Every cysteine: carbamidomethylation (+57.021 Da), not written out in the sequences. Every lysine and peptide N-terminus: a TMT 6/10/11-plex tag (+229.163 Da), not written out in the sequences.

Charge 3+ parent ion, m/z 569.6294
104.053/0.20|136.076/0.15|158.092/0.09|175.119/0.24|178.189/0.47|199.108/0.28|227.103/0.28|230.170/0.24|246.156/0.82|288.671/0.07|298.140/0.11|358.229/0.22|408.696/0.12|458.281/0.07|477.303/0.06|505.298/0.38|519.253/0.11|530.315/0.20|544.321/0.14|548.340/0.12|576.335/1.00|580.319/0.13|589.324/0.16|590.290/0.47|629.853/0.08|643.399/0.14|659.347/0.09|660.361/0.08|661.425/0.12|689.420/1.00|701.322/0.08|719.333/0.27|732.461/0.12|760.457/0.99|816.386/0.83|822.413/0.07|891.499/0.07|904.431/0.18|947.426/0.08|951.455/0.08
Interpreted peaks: y1 (175.119), y2 (246.156), y5 (519.253), y6 (590.290), y7 (719.333), y8 (816.386), y8²⁺ (408.696), y9 (947.426), b1 (358.229), b2 (505.298), b3 (576.335), b4 (689.420), b5 (760.457), b6 (891.499), y1-NH3 (158.092), y7-H2O (701.322), a2 (477.303), a3 (548.340), a4 (661.425), a5 (732.461), int. PE-CO (199.108), int. PE (227.103), int. PEA (298.140), imm(M) (104.053), intact tag (230.170)
Top hit: QFALAMPEATGDAR (0.99)
Modifications: only the fixed ones | Calculated mass: 1705.8660 Da | Intensity explained: 80% | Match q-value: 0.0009 | Source protein: Probable cysteine--tRNA ligase, mitochondrial (CARS2, Q9HA77) | Residues: 499-512 | Species: Homo sapiens | Observed mass: 1705.866 Da

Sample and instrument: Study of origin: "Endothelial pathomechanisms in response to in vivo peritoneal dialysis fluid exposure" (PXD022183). The sample analysed here came from Homo sapiens. Enzyme used for proteolysis: trypsin. MS2 spectra: HCD, acquired on Q Exactive.